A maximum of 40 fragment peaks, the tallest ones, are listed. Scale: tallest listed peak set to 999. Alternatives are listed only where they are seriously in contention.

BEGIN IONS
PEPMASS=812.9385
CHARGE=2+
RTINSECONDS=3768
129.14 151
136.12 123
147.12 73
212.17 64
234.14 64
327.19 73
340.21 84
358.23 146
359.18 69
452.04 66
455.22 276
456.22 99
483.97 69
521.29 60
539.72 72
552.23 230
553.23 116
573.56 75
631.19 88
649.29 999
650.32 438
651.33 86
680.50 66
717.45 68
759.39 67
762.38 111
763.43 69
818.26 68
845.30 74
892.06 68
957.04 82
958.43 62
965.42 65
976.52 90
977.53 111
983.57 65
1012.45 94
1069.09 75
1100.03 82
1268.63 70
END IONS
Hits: {"AGAGTGSFTLLPPPPGGK": "strong"}
Modifications: none
Chemical formula: C74H117N19O22
Mass error: +0.2 ppm
Intensity explained: 51%
Bond coverage: 4 of 17
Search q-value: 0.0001
Measured neutral mass: 1623.862 Da
Stretches of unproven order: A1-L10, L11-P12, P14-G17
Labelled peaks: 147.12 [y1] | 455.22 [y5] | 552.23 [y6] | 762.38 [y8] | 631.19 [b8-H2O] | 845.30 [b10-H2O] | 129.14 [b2 or y1-H2O] | 340.21 [b5-H2O or y4-H2O] | 358.23 [y4 or b5] | 649.29 [y7 or b8] | 976.52 [b11 or y10] | 456.22 [y5 M+1] | 763.43 [y8 M+1]

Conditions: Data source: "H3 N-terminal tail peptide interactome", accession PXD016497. This sample is of Xenopus laevis origin. The digestion used trypsin. Tandem mass spectra were obtained on Orbitrap Fusion by means of HCD fragmentation. Fragments were measured at unit resolution, so match them within 0.5 m/z.